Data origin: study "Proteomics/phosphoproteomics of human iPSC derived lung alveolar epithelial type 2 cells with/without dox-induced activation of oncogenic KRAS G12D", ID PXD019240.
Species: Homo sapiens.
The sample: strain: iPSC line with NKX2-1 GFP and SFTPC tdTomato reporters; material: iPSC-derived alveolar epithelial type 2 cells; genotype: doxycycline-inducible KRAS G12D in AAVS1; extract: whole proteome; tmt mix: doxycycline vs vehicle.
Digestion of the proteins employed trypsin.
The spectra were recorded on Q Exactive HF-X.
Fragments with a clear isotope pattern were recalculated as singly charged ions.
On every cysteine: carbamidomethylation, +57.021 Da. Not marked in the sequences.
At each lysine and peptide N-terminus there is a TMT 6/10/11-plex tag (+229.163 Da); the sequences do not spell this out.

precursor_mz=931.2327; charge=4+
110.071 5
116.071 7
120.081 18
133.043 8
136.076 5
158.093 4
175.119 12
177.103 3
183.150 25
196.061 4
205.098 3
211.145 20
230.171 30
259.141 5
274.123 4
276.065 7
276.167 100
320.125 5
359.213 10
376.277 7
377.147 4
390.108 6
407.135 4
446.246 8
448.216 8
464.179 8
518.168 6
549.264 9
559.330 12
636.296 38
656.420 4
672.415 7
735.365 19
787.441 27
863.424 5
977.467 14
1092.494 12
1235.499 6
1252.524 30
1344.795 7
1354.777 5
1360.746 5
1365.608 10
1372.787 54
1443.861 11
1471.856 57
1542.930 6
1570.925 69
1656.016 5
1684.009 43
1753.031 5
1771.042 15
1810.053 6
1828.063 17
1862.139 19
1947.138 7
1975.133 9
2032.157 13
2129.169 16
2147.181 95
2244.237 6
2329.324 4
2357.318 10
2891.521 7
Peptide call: ESLLDGGNKVVISGFGDPLICDNQVSTGDTR
Conf.: 99%
Alternatives: n/a
Error: -0.5 ppm; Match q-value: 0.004; Taxon: Homo sapiens; Measured neutral mass: 3720.902 Da; Order not shown by the fragments: G6-K9, G28-D29
Peak identities:
276.167,y2
2147.181,b17
1570.925,b11
1471.856,b10
1372.787,b9
1684.009,b12
636.296,y6
230.171,cleaved tag
1252.524,y11
787.441,b5
183.150,int(PL-CO)
211.145,int(PL)
735.365,y7
120.081,immonium F
1828.063,b14
2129.169,b17-H2O
1771.042,b13
977.467,y9
2032.157,b16
175.119,y1
1092.494,y10
559.330,b3
1443.861,a10
1365.608,y12
359.213,b1
2357.318,b19
549.264,y5
1975.133,b15
446.246,b2
133.043,immonium C(cam)
448.216,y4
276.065,int(CD)
672.415,b4
1344.795,a9
1947.138,a15
1810.053,b14-H2O
390.108,int(CDN)
1542.930,a11
1235.499,y11-NH3
518.168,int(CDNQ)
2244.237,b18
320.125,int(FGD)
1753.031,b13-H2O
259.141,y2-NH3
1354.777,b9-H2O
863.424,y8
1656.016,a12
2329.324,a19
274.123,int(IC)
158.093,y1-NH3
377.147,int(GFGD)
177.103,int(GF-CO)
205.098,int(GF)